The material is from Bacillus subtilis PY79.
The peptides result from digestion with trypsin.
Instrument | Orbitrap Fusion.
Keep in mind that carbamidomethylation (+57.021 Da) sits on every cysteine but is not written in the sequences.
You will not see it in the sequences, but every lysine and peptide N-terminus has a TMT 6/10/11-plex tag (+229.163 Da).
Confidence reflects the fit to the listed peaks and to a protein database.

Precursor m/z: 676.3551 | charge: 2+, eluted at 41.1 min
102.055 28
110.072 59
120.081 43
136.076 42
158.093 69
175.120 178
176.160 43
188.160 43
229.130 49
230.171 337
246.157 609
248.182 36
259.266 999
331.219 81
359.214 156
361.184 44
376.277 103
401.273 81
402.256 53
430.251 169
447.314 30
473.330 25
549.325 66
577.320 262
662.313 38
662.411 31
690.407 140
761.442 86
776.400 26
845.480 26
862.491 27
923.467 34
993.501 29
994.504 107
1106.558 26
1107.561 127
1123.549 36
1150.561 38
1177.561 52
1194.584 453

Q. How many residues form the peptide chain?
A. A total of 10 residues.

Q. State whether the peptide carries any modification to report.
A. No.

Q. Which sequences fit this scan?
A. EAFIATEDAR, very strong

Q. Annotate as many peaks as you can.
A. {"102.055": "Imm-E", "120.081": "Imm-F", "158.093": "y1-NH3", "175.120": "y1", "229.130": "y2-NH3", "230.171": "tag ion", "246.157": "y2", "331.219": "a1", "359.214": "b1", "361.184": "y3", "402.256": "a2", "430.251": "b2", "549.325": "a3", "577.320": "b3", "662.313": "y6", "662.411": "a4", "690.407": "b4", "761.442": "b5", "862.491": "b6", "993.501": "y9", "1106.558": "b8"}

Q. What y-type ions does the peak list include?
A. y1, y2, y3, y6 and y9.

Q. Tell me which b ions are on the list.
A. b1, b2, b3, b4, b5, b6 and b8.